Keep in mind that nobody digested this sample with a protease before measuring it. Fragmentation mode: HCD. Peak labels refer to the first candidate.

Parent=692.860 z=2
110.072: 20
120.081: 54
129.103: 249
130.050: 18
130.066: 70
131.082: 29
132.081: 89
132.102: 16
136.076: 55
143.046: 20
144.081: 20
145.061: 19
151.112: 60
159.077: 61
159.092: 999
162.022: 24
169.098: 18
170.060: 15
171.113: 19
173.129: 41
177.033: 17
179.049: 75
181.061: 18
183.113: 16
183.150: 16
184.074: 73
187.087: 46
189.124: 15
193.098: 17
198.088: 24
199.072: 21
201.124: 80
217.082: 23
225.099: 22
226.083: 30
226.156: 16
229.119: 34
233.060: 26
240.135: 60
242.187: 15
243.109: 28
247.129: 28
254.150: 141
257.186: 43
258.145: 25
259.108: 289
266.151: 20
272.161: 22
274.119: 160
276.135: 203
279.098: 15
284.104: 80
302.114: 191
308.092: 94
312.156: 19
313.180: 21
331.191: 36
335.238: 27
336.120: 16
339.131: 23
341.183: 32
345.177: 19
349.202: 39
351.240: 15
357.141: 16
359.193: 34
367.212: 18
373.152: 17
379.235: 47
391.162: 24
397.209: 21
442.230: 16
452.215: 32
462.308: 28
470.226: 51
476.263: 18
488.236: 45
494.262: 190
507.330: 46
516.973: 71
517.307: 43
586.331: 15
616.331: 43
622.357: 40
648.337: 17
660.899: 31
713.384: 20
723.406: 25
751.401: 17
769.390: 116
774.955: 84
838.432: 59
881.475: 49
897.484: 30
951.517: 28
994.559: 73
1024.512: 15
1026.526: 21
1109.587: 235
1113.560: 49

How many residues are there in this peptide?
Residue count: 13.

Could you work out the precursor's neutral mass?
The m/z less the proton mass (1.00728), all multiplied by 2, is 1383.705 Da.

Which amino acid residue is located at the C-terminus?
Alanine (A).

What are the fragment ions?
276.135 y2 +WA | 391.162 y3 +D | 769.390 y7 | 897.484 y8 +K | 1026.526 y9 +E | 1113.560 y10 +S | 159.077 b2 +AS | 272.161 b3 +L | 359.193 b4 +S | 488.236 b5 +E | 616.331 b6 +K | 713.384 b7 +P | 881.475 b9 +PA | 994.559 b10 +I | 1109.587 b11 +D | 648.337 b12 2+ +W | 373.152 y3-H2O | 254.150 b3-H2O | 341.183 b4-H2O | 470.226 b5-H2O | 397.209 b8-NH3 2+ | 131.082 a2 | 169.098 PA internal | 173.129 SL-CO internal | 183.113 SL-H2O internal | 199.072 SE-H2O internal | 201.124 SL internal | 217.082 SE internal | 226.156 KP internal | 229.119 ID internal | 240.135 EK-H2O internal | 258.145 EK internal | 266.151 PPA internal | 274.119 DW-CO internal | 302.114 DW internal | 345.177 SEK internal | 379.235 PPAI internal | 442.230 SEKP internal | 494.262 PPAID internal | 159.092 imm W

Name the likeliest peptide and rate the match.
ASLSEKPPAIDWA (firm)

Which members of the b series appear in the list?
b2, b3, b4, b5, b6, b7, b9, b10, b11 and b12.

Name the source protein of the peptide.
ATP synthase peripheral stalk subunit d, mitochondrial (Atp5pd, Q9DCX2), residues 43 to 55.